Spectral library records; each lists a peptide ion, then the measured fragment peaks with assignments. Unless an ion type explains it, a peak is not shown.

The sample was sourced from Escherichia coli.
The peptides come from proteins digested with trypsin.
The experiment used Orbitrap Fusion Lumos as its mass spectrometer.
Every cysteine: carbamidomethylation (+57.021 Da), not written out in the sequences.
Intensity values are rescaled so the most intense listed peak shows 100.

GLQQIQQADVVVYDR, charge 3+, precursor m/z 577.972
175.119,20 <y1>
257.125,12 <int(QQ)>
286.140,34 <int(ADV)>
299.171,12 <b3>
326.177,12 <y5^2>
427.230,17 <b4>
443.188,11 <int(QQAD)>
453.210,55 <y3>
540.314,23 <b5>
552.278,100 <y4>
651.346,92 <y5>
668.373,11 <b6>
750.415,25 <y6>
865.441,41 <y7>
936.478,11 <y8>
982.495,34 <b9>
1081.563,23 <b10>
Assignment confidence: 99%

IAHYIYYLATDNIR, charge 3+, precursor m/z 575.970
175.119,8 <y1>
288.203,13 <y2>
517.273,7 <y4>
569.966,100 <precursor-H2O^3>
618.320,24 <y5>
689.357,32 <y6>
761.398,12 <b6>
802.442,7 <y7>
924.462,22 <b7>
Assignment confidence: 99%